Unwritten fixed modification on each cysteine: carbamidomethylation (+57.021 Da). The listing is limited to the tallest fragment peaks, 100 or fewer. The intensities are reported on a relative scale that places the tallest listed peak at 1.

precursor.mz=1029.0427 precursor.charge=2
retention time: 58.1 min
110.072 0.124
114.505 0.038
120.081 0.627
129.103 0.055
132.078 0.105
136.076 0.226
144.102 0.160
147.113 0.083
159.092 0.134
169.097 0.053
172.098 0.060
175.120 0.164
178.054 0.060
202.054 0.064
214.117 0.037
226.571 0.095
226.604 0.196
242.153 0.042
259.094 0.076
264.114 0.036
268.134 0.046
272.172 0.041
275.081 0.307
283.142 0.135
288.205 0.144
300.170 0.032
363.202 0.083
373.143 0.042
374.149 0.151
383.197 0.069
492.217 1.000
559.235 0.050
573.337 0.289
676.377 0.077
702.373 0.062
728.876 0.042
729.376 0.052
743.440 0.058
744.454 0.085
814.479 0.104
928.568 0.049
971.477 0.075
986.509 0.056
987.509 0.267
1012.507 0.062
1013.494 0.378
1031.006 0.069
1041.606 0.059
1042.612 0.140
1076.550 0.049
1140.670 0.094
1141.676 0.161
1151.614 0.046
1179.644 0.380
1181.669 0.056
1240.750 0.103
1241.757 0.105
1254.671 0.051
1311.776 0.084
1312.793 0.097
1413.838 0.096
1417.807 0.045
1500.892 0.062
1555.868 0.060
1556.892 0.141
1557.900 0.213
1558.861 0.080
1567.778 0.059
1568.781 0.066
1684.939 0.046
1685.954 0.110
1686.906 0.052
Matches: {"NCVQGSTAVVNLAGLPISTR": 0.99}
Mods: only the fixed ones | Chemical formula: C86H149N27O29S | Theoretical neutral mass: 2056.0735 Da | Backbone bonds with an ion: 11 of 19 | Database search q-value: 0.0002 | Observed mass: 2056.071 Da | Order taken from the database: N1-C2, S6-V9, N11-L12, G14-L15, P16-I17, S18-T19
Peak annotations:
y1 175.120
b2 275.081
y3 363.202
b3 374.149
b5 559.235
y5 573.337
y7 743.440
y8 814.479
y10 1041.606
y11 1140.670
y16 1555.868

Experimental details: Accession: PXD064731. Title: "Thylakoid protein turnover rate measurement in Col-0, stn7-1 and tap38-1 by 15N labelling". The specimen is from Arabidopsis thaliana. Experimental condition: strain: Col-0; genotype: wild type; treatment: 15N metabolic labelling. Protease for the digest: trypsin. Fragment spectra were generated by HCD and measured on Orbitrap Exploris 240.